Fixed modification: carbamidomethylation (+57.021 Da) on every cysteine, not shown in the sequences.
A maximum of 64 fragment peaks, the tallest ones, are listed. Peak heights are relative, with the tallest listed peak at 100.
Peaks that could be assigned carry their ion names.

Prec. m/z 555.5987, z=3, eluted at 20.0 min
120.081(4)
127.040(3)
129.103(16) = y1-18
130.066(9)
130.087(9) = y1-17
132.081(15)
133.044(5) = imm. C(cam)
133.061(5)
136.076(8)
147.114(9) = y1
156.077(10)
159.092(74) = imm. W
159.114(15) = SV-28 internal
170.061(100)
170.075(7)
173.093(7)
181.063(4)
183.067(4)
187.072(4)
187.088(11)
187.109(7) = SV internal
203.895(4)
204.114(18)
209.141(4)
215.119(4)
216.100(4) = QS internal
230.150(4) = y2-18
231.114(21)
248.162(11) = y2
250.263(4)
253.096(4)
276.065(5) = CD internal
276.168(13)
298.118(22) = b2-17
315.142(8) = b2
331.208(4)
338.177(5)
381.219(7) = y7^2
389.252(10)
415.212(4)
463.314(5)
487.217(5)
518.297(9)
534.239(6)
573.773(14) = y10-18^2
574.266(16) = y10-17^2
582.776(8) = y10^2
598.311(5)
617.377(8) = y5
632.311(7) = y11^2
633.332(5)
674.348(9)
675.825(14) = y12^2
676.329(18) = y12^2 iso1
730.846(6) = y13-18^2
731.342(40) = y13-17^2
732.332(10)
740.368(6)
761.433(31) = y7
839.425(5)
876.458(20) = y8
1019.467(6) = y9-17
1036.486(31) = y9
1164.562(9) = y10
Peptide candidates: {"WQSVQCDGSNRVTK": "99%"}
Modifications: only the fixed ones
Chemical formula: C68H109N23O24S
Calculated monoisotopic mass: 1663.7737 Da
Precursor mass error: +0.4 ppm
Share of listed intensity explained: 55%
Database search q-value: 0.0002
Observed mass: 1663.774 Da

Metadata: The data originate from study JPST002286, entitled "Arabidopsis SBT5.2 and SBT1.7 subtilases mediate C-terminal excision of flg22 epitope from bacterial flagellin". Enzyme used for proteolysis: trypsin. The spectra come from Q Exactive, and fragmentation was by HCD.